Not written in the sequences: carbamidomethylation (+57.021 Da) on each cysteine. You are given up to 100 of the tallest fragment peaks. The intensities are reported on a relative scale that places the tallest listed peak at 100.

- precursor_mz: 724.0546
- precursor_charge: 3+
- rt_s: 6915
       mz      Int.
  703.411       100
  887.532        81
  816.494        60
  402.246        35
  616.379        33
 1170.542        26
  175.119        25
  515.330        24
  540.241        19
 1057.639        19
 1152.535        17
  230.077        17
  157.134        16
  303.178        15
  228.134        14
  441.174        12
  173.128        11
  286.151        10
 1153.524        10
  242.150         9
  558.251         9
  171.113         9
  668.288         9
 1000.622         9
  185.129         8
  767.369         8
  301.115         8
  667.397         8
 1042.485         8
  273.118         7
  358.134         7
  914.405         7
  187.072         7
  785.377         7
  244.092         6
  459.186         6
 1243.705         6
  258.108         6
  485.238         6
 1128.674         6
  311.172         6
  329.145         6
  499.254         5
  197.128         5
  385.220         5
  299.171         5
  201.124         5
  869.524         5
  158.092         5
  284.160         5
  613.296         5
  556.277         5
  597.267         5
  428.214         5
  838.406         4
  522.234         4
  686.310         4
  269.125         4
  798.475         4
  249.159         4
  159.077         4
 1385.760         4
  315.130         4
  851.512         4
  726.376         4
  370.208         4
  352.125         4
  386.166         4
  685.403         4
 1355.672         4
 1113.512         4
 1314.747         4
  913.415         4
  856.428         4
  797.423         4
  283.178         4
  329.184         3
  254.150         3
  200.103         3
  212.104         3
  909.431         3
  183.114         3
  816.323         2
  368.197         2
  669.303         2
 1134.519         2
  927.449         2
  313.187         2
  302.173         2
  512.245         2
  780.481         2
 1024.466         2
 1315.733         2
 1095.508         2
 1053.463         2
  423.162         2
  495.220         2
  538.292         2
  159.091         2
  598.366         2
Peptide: GGDAGTVGAVAADAGIALSTLVQR
Probability: 0.99
Competing matches: none in contention
PTMs: none
Elemental formula: C91H156N28O33
Matched intensity: 84%
Neutral mass: 2169.142 Da
Residues whose order the peaks leave open: G1-D3, G8-A9
Assigned peaks: 157.134 [int(IA-CO)], 158.092 [y1-NH3], 159.077 [int(GT)], 171.113 [int(AV)], 173.128 [int(TV-CO)], 175.119 [y1], 183.114 [int(TV-H2O)], 185.129 [int(IA)], 187.072 [int(DA)], 201.124 [int(TV)], 228.134 [int(VQ)], 230.077 [b3], 242.150 [int(AVA)], 244.092 [int(GDA)], 258.108 [int(AAD)], 273.118 [a4], 284.160 [int(LST-H2O)], 286.151 [y2-NH3], 299.171 [int(GAVA)], 301.115 [b4], 302.173 [int(LST)], 303.178 [y2], 313.187 [int(AVAA)], 315.130 [int(ADAG)], 329.145 [int(AADA)], 329.184 [int(AGTV)], 358.134 [b5], 385.220 [y3-NH3], 402.246 [y3], 441.174 [b6-H2O], 459.186 [b6], 515.330 [y4], 540.241 [b7-H2O], 558.251 [b7], 597.267 [b8-H2O], 598.366 [y5-H2O], 616.379 [y5], 685.403 [y6-H2O], 686.310 [b9], 703.411 [y6], 767.369 [b10-H2O], 785.377 [b10], 798.475 [y7-H2O], 816.494 [y7], 838.406 [b11-H2O], 856.428 [b11], 869.524 [y8-H2O], 887.532 [y8], 909.431 [b12-H2O], 927.449 [b12], 1000.622 [y9], 1024.466 [b13-H2O], 1042.485 [b13], 1057.639 [y10], 1095.508 [b14-H2O], 1113.512 [b14], 1128.674 [y11], 1152.535 [b15-H2O], 1170.542 [b15], 1243.705 [y12], 1314.747 [y13], 1385.760 [y14]

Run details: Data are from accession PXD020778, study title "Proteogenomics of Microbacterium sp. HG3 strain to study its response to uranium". Species of origin: Microbacterium sp. Sample conditions: strain: HG3. The proteins were cleaved with trypsin. Recorded on Q Exactive HF.